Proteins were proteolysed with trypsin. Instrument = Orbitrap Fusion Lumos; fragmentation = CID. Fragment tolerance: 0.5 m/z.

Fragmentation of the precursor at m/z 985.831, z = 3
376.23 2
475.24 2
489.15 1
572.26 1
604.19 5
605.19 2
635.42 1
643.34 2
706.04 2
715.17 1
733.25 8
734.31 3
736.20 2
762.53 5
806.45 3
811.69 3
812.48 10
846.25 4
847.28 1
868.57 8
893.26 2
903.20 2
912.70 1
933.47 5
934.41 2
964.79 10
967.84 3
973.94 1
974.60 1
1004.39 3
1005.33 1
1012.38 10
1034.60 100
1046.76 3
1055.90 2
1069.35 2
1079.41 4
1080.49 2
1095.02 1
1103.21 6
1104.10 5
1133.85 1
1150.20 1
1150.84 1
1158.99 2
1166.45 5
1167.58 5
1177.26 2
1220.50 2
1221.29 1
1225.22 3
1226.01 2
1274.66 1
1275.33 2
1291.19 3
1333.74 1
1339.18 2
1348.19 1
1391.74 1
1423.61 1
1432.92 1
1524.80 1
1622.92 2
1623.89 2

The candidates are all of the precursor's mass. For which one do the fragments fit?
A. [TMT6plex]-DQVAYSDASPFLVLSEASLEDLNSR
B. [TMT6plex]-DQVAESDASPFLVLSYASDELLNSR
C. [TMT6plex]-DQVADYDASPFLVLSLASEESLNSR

[TMT6plex]-DQVAYSDASPFLVLSEASLEDLNSR, option A. How many b and y ions does each candidate match? 19 for A, 11 for B and 5 for C.

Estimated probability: 99%
Annotation: 1012.38 -> b17^2, 868.57 -> b14^2, 733.25 -> y6, 1103.21 -> b19-H2O^2, 933.47 -> y8, 604.19 -> y5, 1166.45 -> b9, 762.53 -> b12^2, 1079.41 -> b8, 846.25 -> y7, 811.69 -> b13^2, 734.31 -> y6 isotope, 1004.39 -> y9, 806.45 -> b5, 1225.22 -> b21-H2O^2, 1080.49 -> b8 isotope, 934.41 -> y8 isotope, 1055.90 -> b18^2, 605.19 -> y5 isotope, 1005.33 -> y9 isotope, 847.28 -> y7 isotope